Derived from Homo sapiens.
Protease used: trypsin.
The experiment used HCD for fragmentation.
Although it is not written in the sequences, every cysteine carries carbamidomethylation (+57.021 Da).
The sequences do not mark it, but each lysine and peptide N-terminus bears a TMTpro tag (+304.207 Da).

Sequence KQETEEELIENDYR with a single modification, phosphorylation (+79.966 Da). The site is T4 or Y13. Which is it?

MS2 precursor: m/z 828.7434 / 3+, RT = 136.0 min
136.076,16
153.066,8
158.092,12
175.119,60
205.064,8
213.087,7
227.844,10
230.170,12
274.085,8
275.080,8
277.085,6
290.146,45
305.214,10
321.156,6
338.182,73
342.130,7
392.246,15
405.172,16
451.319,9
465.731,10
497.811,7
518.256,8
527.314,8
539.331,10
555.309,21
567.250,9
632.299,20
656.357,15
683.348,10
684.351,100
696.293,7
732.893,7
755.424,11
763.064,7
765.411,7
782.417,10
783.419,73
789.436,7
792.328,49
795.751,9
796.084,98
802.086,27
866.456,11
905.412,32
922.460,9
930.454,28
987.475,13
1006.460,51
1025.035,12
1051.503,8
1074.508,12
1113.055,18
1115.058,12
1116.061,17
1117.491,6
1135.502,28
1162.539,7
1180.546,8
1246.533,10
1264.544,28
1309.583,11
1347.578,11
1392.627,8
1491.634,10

The position is T4, as in KQET[+79.9663]EEELIENDYR. Evidence: y2 at 338.182, y7 at 922.460 and y10 at 1309.583. Fits T4. Does not fit Y13.

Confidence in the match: very high
Labelled peaks: {"y1 +R": 175.119, "y2 +Y": 338.182, "y4 +ND": 567.250, "y5 +E": 696.293, "y7 +LI": 922.460, "y8 +E": 1051.503, "y9 +E": 1180.546, "y10 +E": 1309.583, "b3 2+ +KQE": 497.811, "y1-NH3": 158.092, "y2-NH3": 321.156, "y9-H2O": 1162.539, "y11-H3PO4": 1392.627, "b4-H3PO4 2+": 539.331, "b7-H3PO4 2+": 732.893, "b8-H3PO4 2+": 789.436, "b12-H3PO4 2+": 1025.035, "p-H3PO4 3+": 796.084, "imm. Y": 136.076, "tag ion": 305.214}
Looks chimeric with: SYEVM[+15.9949]GSM[+15.9949]EETLCNIDDR, charge 3, m/z 829.03; its peaks: y2 290.146, y3 405.172, y4 518.256, b2 555.309, y5 632.299, b3 684.351, b4 783.419, y6 792.328, y7 905.412, b5 930.454, b6 987.475, y8 1006.460, b7 1074.508, y9 1135.502, y10 1264.544